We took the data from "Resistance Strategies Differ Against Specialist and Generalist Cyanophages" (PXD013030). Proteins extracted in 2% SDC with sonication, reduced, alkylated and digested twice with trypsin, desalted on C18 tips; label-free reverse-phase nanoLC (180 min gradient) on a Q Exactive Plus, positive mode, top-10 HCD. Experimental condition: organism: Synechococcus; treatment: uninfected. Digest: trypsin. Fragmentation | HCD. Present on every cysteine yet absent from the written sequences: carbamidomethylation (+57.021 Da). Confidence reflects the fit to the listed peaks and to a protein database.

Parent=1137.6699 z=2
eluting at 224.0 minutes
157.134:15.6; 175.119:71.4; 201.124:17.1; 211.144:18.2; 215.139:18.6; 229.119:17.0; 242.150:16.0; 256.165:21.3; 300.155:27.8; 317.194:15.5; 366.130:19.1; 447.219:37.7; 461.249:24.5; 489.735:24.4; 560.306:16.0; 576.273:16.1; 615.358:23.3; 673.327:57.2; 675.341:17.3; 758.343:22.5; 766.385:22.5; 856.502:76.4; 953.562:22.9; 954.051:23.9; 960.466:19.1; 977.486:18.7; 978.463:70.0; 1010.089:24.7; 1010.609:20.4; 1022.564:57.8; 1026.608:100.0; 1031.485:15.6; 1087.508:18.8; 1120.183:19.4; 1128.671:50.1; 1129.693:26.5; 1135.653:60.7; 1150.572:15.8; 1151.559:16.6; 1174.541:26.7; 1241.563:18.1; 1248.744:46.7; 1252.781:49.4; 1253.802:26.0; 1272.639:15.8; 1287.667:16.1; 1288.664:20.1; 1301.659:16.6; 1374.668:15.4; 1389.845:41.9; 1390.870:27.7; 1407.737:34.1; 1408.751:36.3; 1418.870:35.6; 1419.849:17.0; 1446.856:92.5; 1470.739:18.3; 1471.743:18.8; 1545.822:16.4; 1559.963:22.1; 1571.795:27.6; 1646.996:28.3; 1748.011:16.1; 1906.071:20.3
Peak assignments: 175.12 (y1), 201.12 (internal-SL), 242.15 (internal-IQ), 256.17 (b3), 317.19 (y3), 615.36 (y6), 856.50 (y9), 953.56 (y20++), 1010.09 (y21++), 1022.56 (b11), 1026.61 (y11), 1128.67 (p-H2O++), 1135.65 (b12), 1248.74 (b13), 1252.78 (y13), 1389.85 (y14), 1446.86 (y15), 1559.96 (y16), 1647.00 (y17), 1748.01 (y18), 1906.07 (y20)
Peptide matches:
1) AALLGTTSLGHIIGIGAIQGLAAR (99%)
Modifications: none
Theoretical neutral mass: 2273.3219 Da
Intensity explained: 47%
Bond coverage: 14 of 23
Neutral mass: 2273.325 Da
Peptide ends: one end was not made by the enzyme
Order not fixed by the main ion series: A1-L3, G5-T6, G14-I15, G16-I18, Q19-L21